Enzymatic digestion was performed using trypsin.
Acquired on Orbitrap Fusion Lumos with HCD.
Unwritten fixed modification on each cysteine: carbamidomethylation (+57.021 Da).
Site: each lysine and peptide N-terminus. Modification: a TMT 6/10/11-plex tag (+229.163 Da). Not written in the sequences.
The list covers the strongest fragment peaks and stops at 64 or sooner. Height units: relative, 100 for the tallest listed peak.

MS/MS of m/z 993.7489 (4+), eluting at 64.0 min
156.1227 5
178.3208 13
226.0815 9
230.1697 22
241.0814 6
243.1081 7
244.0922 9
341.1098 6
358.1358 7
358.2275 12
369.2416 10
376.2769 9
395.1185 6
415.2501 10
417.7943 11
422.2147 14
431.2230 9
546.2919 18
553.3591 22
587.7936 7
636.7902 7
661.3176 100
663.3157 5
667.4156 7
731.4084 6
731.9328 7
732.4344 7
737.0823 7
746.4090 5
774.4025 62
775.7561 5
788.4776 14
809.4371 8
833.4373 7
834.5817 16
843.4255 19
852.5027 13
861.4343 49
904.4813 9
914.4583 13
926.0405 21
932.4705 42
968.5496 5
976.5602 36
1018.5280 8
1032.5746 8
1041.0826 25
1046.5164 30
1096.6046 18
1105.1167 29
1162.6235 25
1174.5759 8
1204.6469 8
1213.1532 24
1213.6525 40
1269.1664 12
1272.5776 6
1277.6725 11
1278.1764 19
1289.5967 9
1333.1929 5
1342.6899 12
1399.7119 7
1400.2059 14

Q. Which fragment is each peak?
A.
ion	m/z
y(1)	376.2769
y(3)	834.5817
y(3)(2+)	417.7943
y(5)(2+)	553.3591
y(5)(3+)	369.2416
y(7)(2+)	667.4156
y(8)(2+)	731.9328
y(9)(2+)	788.4776
y(10)(2+)	852.5027
y(11)(2+)	926.0405
y(12)(2+)	976.5602
y(13)(2+)	1041.0826
y(14)(2+)	1105.1167
y(14)(3+)	737.0823
y(15)(2+)	1162.6235
y(16)(2+)	1213.1532
y(17)(2+)	1277.6725
y(19)(2+)	1399.7119
b(1)	358.2275
b(2)	415.2501
b(3)	546.2919
b(4)	661.3176
b(5)	774.4025
b(6)	861.4343
b(7)	932.4705
b(8)	1046.5164
b(9)	1174.5759
b(10)	1289.5967
y(13)-17(2+)	1032.5746
y(14)-17(2+)	1096.6046
y(16)-17(2+)	1204.6469
y(17)-17(2+)	1269.1664
y(18)-18(2+)	1333.1929
b(6)-18	843.4255
b(7)-18	914.4583
b(10)-17	1272.5776
a(5)	746.4090
a(6)	833.4373
a(7)	904.4813
internal-NQ	243.1081
internal-QD	244.0922
internal-NQD	358.1358
intact tag	230.1697
y(8)(2+) 13C	732.4344
y(16)(2+) 13C	1213.6525
y(17)(2+) 13C	1278.1764
y(19)(2+) 13C	1400.2059

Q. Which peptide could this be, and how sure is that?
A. QGMDLSANQDEETDQETFQLEIDRDTKK
Chance of being right: 0.99

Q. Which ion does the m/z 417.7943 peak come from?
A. The identity of the m/z 417.7943 peak is y(3)(2+): the last 3 residues (TKK), charge 2+.